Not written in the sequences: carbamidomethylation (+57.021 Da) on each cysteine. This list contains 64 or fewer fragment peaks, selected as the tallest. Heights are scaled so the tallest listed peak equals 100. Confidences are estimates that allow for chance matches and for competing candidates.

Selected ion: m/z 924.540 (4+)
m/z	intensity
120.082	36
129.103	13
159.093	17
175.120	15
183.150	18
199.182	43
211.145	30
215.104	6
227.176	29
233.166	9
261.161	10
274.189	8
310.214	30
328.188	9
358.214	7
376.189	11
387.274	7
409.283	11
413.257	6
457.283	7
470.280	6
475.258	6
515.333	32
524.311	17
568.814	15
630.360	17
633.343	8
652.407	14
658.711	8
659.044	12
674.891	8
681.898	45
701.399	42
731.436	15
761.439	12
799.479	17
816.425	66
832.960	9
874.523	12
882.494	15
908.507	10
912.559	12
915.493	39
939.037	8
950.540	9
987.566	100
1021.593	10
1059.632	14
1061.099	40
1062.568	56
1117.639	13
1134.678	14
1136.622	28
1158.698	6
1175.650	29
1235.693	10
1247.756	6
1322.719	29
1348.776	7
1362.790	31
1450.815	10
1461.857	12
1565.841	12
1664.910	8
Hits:
1. IIWGYKILFLDVLFPLVVDKFLFVDADQIVR (0.99)
Modifications: none; Calculated monoisotopic mass: 3694.0942 Da; From protein: UDP-glucose:glycoprotein glucosyltransferase 1 (UGGT1, Q9NYU2); Residues: 1334-1364; Order not fixed by the main ion series: L8-F9
Peak assignments:
* 987.57 = y17^2+
* 816.43 = y7
* 1062.57 = y9
* 681.90 = b11^2+
* 199.18 = a2
* 701.40 = y6
* 1061.10 = y18^2+
* 915.49 = y8
* 120.08 = F immonium
* 515.33 = y4
* 1362.79 = b11
* 310.21 = int PLV
* 211.15 = int PL
* 1322.72 = y11
* 1175.65 = y10
* 227.18 = b2
* 183.15 = int PL-CO
* 630.36 = y5
* 524.31 = int PLVVD
* 159.09 = W immonium
* 882.49 = y15^2+
* 175.12 = y1
* 731.44 = b12^2+
* 652.41 = int PLVVDK
* 1134.68 = b9
* 1117.64 = y19^2+
* 761.44 = b6
* 874.52 = b7
* 1461.86 = b12
* 1565.84 = y13
* 659.04 = y17^3+ M+1
* 376.19 = int FLD
* 409.28 = int PLVV
* 1450.82 = y12
* 261.16 = int LF
* 1021.59 = y26^3+
* 832.96 = y14^2+
* 328.19 = int LDV
* 233.17 = int LF-CO
* 658.71 = y17^3+
* 274.19 = y2
* 1664.91 = y14
* 939.04 = y16^2+
* 633.34 = b5
* 457.28 = int VLFP
* 358.21 = int LFP
* 387.27 = y3
* 215.10 = int DV
* 470.28 = b4
* 413.26 = b3
* 475.26 = int FLDV
* 1247.76 = b10

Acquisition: Biological source: Homo sapiens. The digestion used trypsin. Tandem mass spectra were obtained by HCD.